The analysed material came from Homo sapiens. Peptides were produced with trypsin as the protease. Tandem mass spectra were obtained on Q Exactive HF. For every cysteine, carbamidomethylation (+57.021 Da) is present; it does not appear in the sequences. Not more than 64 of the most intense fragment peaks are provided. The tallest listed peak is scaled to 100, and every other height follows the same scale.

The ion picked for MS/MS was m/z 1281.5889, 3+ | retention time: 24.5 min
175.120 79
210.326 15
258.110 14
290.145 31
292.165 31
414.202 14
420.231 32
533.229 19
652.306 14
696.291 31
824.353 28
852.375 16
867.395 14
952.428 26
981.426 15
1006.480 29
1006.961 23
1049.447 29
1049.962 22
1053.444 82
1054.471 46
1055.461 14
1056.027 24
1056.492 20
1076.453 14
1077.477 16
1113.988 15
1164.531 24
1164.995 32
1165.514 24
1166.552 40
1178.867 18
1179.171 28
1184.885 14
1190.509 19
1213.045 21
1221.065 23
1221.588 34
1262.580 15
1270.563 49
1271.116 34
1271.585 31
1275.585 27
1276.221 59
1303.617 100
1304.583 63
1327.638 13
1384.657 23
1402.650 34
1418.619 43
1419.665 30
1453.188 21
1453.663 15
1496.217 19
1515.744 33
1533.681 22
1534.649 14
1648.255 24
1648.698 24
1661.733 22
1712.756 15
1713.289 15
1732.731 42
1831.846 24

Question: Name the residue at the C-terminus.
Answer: R (arginine).

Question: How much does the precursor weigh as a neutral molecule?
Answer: Taking the proton mass 1.00728 off the m/z and then multiplying by 3 gives 3841.745 Da.

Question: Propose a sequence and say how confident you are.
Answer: YKQESSESHNIVITEHEVAQDDHLTQQYNEDR
Confidence in the match: 99%

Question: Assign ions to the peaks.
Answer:
1303.617  b11
1053.444  y8
175.120  y1
1270.563  b22 2+
1418.619  y11
1732.731  y14
1166.552  y9
1402.650  b12
1515.744  b13
420.231  b3
696.291  y5
290.145  y2
292.165  b2
1049.447  y17 2+
1006.480  b17 2+
824.353  y6
1275.585  precursor-H2O 3+
952.428  y7
1831.846  y15
1164.531  y19 2+
1384.657  b12-H2O
1221.065  y20 2+
1533.681  y12
1661.733  y13
1213.045  b21 2+
533.229  y4
1190.509  b10
1496.217  y25 2+
852.375  b7
1712.756  b29 2+
1113.988  y18 2+
1076.453  b9
258.110  y4-H2O 2+
652.306  b11 2+
414.202  int VAQD

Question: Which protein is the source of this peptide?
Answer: Semenogelin-2 (SEMG2, Q02383), residues 546 to 577.

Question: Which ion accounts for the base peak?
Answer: mz=1303.617; ion=b11; description=the first 11 residues (YKQESSESHNI), charge 1+

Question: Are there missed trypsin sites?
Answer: 1, after K2.